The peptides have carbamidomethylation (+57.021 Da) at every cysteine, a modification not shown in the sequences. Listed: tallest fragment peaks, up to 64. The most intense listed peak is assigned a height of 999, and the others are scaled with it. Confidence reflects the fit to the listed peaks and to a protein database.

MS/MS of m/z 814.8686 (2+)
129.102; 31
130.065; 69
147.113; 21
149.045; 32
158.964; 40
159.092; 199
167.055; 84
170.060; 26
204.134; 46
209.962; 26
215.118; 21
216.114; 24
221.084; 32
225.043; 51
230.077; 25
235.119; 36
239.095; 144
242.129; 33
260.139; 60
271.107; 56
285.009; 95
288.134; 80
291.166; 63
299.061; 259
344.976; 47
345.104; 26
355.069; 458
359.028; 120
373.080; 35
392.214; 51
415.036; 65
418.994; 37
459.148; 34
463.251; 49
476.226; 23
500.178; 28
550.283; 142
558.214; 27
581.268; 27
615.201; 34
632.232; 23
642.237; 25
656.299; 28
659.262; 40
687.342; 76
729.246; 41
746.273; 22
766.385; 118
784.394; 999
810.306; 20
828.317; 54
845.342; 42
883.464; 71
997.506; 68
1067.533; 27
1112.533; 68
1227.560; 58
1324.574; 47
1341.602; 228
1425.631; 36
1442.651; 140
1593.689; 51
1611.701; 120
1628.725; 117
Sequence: WTNDDNVPHSATSGK, 0.99
Chemical formula: C68H101N21O26
Error: -0.0 ppm
Explained intensity: 59%
From protein: Blue (Type 1) copper domain-containing protein (NVIE_029580, A0A060HUZ2)
Species: Nitrososphaera viennensis
Observed mass: 1627.723 Da
Stretches of unproven order: none
Peak labels:
129.102; 31 y1-H2O
130.065; 69 unassigned
147.113; 21 y1
149.045; 32 unassigned
158.964; 40 unassigned
159.092; 199 immonium W
167.055; 84 unassigned
170.060; 26 unassigned
204.134; 46 y2
209.962; 26 unassigned
215.118; 21 unassigned
216.114; 24 unassigned
221.084; 32 unassigned
225.043; 51 unassigned
230.077; 25 int. ND
235.119; 36 int. PH
239.095; 144 unassigned
242.129; 33 unassigned
260.139; 60 a2
271.107; 56 unassigned
285.009; 95 unassigned
288.134; 80 b2
291.166; 63 y3
299.061; 259 unassigned
344.976; 47 unassigned
345.104; 26 int. NDD
355.069; 458 unassigned
359.028; 120 unassigned
373.080; 35 unassigned
392.214; 51 y4
415.036; 65 unassigned
418.994; 37 unassigned
459.148; 34 int. NDDN
463.251; 49 y5
476.226; 23 unassigned
500.178; 28 b4-NH3
550.283; 142 y6
558.214; 27 unassigned
581.268; 27 int. PHSATS
615.201; 34 b5-NH3
632.232; 23 b5
642.237; 25 unassigned
656.299; 28 unassigned
659.262; 40 unassigned
687.342; 76 y7
729.246; 41 b6-NH3
746.273; 22 b6
766.385; 118 y8-H2O
784.394; 999 y8
810.306; 20 unassigned
828.317; 54 b7-NH3
845.342; 42 b7
883.464; 71 y9
997.506; 68 y10
1067.533; 27 unassigned
1112.533; 68 y11
1227.560; 58 y12
1324.574; 47 y13-NH3
1341.602; 228 y13
1425.631; 36 unassigned
1442.651; 140 y14
1593.689; 51 unassigned
1611.701; 120 unassigned
1628.725; 117 parent

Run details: The sample was obtained from Nitrososphaera viennensis EN76. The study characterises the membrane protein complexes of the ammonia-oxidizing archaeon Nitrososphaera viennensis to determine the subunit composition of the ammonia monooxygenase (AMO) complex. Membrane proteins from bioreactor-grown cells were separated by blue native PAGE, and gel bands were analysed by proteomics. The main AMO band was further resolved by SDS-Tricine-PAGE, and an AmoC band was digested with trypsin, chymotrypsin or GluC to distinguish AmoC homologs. Sample details: strain: EN76; material: membrane fraction; medium: freshwater medium with ammonium chloride and pyruvate; setting: continuous bioreactor culture; extract: n-dodecyl-beta-D-maltoside solubilised membrane proteins, gel bands. Proteolysis was carried out with trypsin. Data were collected on Q Exactive HF. Multiply charged fragments may be listed at their singly charged m/z, since the data were charge-deconvoluted.